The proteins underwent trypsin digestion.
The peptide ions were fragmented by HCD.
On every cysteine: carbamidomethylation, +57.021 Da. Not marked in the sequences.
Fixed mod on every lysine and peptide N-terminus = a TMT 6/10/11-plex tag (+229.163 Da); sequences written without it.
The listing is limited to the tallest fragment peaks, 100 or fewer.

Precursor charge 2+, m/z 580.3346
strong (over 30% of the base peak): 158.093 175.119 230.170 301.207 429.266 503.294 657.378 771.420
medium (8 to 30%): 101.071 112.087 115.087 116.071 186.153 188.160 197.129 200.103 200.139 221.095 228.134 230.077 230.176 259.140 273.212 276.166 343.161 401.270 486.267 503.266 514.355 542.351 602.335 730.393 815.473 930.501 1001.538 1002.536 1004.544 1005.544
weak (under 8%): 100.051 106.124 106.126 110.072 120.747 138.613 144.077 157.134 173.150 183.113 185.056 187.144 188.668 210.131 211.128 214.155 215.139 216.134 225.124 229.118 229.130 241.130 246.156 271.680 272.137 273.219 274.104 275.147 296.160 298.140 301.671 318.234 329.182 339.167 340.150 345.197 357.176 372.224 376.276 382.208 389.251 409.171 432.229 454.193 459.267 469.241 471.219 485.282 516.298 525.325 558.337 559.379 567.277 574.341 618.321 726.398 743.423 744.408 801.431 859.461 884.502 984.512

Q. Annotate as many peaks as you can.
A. 175.119: y1 +R, 246.156: y2 +A, 558.337: y5 +QAL, 815.473: y8 +SAV, 345.197: b1 +D, 432.229: b2 +S, 503.266: b3 +A, 602.335: b4 +V, 730.393: b5 +Q, 801.431: b6 +A, 158.093: y1-NH3, 229.130: y2-NH3, 574.341: a4, 101.071: imm Q, 112.087: imm R-NH3, 230.170: whole tag

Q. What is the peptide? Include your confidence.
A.
1. DSAVQALAR (high)

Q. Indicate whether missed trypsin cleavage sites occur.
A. None present.

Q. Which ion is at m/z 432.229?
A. m/z 432.229 corresponds to b2, i.e. the first 2 residues (DS), charge 1+.